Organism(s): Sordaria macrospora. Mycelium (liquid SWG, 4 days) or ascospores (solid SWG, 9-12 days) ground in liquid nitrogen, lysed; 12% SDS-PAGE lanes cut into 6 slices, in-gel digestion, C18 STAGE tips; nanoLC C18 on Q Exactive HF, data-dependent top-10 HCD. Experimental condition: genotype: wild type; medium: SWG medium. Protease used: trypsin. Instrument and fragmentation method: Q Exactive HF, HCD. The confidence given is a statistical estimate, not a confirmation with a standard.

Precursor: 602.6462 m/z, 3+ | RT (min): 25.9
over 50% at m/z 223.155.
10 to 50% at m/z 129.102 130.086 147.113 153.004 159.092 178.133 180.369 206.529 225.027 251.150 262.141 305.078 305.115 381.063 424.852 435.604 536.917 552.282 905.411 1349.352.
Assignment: HIVDSLHVDSNEVVDK, probability 0.90
Elemental formula: C77H124N22O28
Backbone bonds with an ion: 5 of 15
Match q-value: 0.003
Observed mass: 1804.917 Da
Residues the ladder does not order: H1-I2, V3-S5, L6-V8, D9-V14
Assignments:
y_1-H2O	129.102
y_1-NH3	130.086
y_1	147.113
a_2	223.155
b_2	251.150
y_2	262.141
b_5	552.282
y_8	905.411